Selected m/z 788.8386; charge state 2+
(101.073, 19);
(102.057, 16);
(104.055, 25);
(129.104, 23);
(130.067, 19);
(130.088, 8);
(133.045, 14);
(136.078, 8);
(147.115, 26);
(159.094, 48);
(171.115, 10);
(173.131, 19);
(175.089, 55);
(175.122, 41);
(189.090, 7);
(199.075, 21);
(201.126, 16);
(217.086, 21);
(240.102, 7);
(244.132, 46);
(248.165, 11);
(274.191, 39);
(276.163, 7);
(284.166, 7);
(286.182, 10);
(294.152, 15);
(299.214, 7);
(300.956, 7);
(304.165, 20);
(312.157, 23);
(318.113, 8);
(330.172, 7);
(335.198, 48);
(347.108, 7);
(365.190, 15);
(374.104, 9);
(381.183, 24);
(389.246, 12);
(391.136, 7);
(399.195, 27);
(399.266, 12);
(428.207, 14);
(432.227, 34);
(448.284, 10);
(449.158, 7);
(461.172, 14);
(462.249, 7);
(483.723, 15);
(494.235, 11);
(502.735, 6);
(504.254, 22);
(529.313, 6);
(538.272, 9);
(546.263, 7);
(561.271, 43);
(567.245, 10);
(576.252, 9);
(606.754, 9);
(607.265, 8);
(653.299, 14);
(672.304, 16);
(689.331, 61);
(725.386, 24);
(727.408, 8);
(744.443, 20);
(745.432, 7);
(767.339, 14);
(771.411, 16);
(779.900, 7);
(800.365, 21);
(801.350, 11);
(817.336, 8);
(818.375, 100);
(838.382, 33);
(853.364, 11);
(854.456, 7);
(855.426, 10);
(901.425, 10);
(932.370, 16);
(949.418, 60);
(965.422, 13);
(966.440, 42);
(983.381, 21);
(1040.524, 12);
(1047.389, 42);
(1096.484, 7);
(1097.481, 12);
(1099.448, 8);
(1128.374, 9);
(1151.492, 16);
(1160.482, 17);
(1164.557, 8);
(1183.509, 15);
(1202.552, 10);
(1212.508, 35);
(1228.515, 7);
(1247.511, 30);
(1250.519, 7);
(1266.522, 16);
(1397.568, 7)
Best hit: ESISIDDC[+57.0215]YEAM[+15.9949]K, secure, 99%
Modified residues: carbamidomethylation on C8 and oxidation on M12 | Chemical formula: C64H101N15O27S2 | Calculated monoisotopic mass: 1575.6433 Da | Precursor error: +12.3 ppm | Backbone bonds with an ion: 10 of 12 | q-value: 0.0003 | Protein: Octanoyl-[GcvH]:protein N-octanoyltransferase (lipL, A0A1D2LSS1) | Protein positions: 111-123 | Species: Brochothrix thermosphacta
Identified fragments:
102.06  a1+
104.06  imm. M
129.10  y1-H2O+
130.09  y1-NH3+
133.05  imm. C(cam)
136.08  imm. Y
147.12  y1+
189.09  a2+
199.08  b2-H2O+
217.09  b2+
294.15  y2+
312.16  b3-H2O+
330.17  b3+
365.19  y3+
399.20  b4-H2O+
494.24  y4+
817.34  y6+
932.37  y7+
1047.39  y8+
1096.48  y9-CH4SO+
1160.48  y9+
1183.51  y10-CH4SO+
1247.51  y10+
Likely also present: IGETHDGGAQMDWM[+15.9949]EQEQER (3+, m/z 788.34): b2+ 171.12, y1+ 175.12, y2+ 304.17, y3+ 432.23, b5+ 538.27, y4+ 561.27, b6+ 653.30, y5+ 689.33, b8+ 767.34, y6+ 818.38, b9+ 838.38, b10+ 966.44, b11+ 1097.48, y8+ 1151.49, b12+ 1212.51, y9+ 1266.52, y10+ 1397.57

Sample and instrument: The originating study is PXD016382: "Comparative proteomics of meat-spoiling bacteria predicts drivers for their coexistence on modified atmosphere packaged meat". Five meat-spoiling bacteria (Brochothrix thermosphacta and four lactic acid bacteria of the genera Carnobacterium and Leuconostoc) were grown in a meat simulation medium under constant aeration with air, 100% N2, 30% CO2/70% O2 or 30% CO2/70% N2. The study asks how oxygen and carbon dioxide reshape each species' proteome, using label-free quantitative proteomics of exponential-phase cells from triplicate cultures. The sample: material: bacterial cells; medium: meat simulation medium; time: exponential growth phase. Digestion protease: trypsin. The mass spectrometer used was Q Exactive HF-X, with HCD as the fragmentation method.